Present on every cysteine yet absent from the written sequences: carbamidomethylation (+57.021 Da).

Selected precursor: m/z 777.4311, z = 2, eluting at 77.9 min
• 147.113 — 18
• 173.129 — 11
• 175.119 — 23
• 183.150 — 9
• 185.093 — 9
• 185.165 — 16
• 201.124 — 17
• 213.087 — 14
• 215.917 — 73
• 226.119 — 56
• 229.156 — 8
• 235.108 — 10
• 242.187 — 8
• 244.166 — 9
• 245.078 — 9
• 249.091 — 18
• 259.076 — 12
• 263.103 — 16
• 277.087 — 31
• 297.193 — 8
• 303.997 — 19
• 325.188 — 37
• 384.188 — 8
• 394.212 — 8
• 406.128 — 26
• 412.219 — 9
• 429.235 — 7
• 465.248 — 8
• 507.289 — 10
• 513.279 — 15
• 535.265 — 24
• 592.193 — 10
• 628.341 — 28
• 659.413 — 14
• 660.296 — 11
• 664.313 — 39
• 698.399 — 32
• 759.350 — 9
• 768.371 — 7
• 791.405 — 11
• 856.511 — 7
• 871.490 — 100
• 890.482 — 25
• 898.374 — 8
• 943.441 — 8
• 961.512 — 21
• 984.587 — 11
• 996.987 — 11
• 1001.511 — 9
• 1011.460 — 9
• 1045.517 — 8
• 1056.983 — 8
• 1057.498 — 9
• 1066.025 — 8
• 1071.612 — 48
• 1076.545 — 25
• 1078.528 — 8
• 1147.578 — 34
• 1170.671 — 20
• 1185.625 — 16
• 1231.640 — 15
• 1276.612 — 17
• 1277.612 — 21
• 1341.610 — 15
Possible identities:
#1 SAPQVSIPDVNVSLK (99%)
Molecular formula: C68H116N18O23; Calculated mass: 1552.8461 Da; Error: +1.0 ppm; Protein: AHNAK nucleoprotein (AHNAK, A0A3Q1NE82); Residues: 4934-4948; Taxon: Bos taurus; Measured neutral mass: 1552.848 Da; Order taken from the database: S1-A2, P3-Q4, P8-D9, V10-L14
Labelled peaks:
• 147.113 — 18 y1
• 173.129 — 11 n/a
• 175.119 — 23 n/a
• 183.150 — 9 n/a
• 185.093 — 9 n/a
• 185.165 — 16 n/a
• 201.124 — 17 n/a
• 213.087 — 14 n/a
• 215.917 — 73 n/a
• 226.119 — 56 n/a
• 229.156 — 8 n/a
• 235.108 — 10 n/a
• 242.187 — 8 y2-H2O
• 244.166 — 9 n/a
• 245.078 — 9 n/a
• 249.091 — 18 n/a
• 259.076 — 12 n/a
• 263.103 — 16 n/a
• 277.087 — 31 n/a
• 297.193 — 8 n/a
• 303.997 — 19 n/a
• 325.188 — 37 int. PQV
• 384.188 — 8 b4
• 394.212 — 8 n/a
• 406.128 — 26 n/a
• 412.219 — 9 int. PQVS
• 429.235 — 7 n/a
• 465.248 — 8 b5-H2O
• 507.289 — 10 n/a
• 513.279 — 15 n/a
• 535.265 — 24 n/a
• 592.193 — 10 n/a
• 628.341 — 28 n/a
• 659.413 — 14 y6
• 660.296 — 11 n/a
• 664.313 — 39 n/a
• 698.399 — 32 y13++
• 759.350 — 9 n/a
• 768.371 — 7 n/a
• 791.405 — 11 n/a
• 856.511 — 7 n/a
• 871.490 — 100 y8
• 890.482 — 25 n/a
• 898.374 — 8 n/a
• 943.441 — 8 n/a
• 961.512 — 21 n/a
• 984.587 — 11 y9
• 996.987 — 11 n/a
• 1001.511 — 9 n/a
• 1011.460 — 9 n/a
• 1045.517 — 8 n/a
• 1056.983 — 8 n/a
• 1057.498 — 9 n/a
• 1066.025 — 8 n/a
• 1071.612 — 48 y10
• 1076.545 — 25 n/a
• 1078.528 — 8 n/a
• 1147.578 — 34 n/a
• 1170.671 — 20 y11
• 1185.625 — 16 n/a
• 1231.640 — 15 n/a
• 1276.612 — 17 n/a
• 1277.612 — 21 n/a
• 1341.610 — 15 n/a

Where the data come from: Material from Bos taurus was analysed. The sample: material: testes parenchyma. The protease here was trypsin. The measurements used Q Exactive as the mass spectrometer and HCD for fragmentation.